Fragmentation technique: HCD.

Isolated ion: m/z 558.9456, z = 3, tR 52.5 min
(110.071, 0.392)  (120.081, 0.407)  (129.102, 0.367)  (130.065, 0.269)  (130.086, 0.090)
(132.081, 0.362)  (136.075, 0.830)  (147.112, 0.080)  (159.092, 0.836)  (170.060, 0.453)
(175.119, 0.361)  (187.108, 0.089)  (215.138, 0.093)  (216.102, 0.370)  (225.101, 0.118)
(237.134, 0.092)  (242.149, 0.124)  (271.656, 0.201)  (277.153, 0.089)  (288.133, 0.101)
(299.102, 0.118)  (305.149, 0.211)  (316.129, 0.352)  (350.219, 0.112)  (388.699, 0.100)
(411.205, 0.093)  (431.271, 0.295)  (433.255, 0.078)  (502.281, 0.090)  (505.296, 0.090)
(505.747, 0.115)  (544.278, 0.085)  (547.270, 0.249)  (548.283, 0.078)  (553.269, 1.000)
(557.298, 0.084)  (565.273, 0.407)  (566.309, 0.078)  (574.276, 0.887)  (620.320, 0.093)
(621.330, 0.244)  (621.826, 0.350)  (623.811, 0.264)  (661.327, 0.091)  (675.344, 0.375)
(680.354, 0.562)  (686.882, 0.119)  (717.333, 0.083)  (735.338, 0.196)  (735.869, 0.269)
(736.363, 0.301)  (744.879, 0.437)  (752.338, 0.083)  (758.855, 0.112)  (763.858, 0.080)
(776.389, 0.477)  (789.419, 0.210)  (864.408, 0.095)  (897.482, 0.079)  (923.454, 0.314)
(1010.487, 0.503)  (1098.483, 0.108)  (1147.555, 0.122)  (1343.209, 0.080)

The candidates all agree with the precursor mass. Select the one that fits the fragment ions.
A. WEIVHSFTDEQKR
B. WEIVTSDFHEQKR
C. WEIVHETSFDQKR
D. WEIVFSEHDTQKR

A; WEIVHSFTDEQKR. Counting the matched b and y ions gives 14 for A, 8 for B, 11 for C and 9 for D.

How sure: very strong
Fragment ions:
| m/z | ion |
|---|---|
| 553.269 | precursor-NH3^3 |
| 574.276 | y9^2 |
| 159.092 | Imm-W |
| 680.354 | y11^2 |
| 1010.487 | y8 |
| 776.389 | y6 |
| 744.879 | y12^2 |
| 565.273 | y9-H2O^2 |
| 120.081 | Imm-F |
| 110.071 | Imm-H |
| 675.344 | y5 |
| 175.119 | y1 |
| 316.129 | b2 |
| 923.454 | y7 |
| 736.363 | y12-NH3^2 |
| 431.271 | y3 |
| 735.869 | y12-H2O^2 |
| 623.811 | y10^2 |
| 271.656 | y4-H2O^2 |
| 1147.555 | y9 |
| 505.747 | y8^2 |
| 350.219 | internal IVH |
| 288.133 | a2 |
| 388.699 | y6^2 |
| 411.205 | b3-H2O |
| 237.134 | internal VH |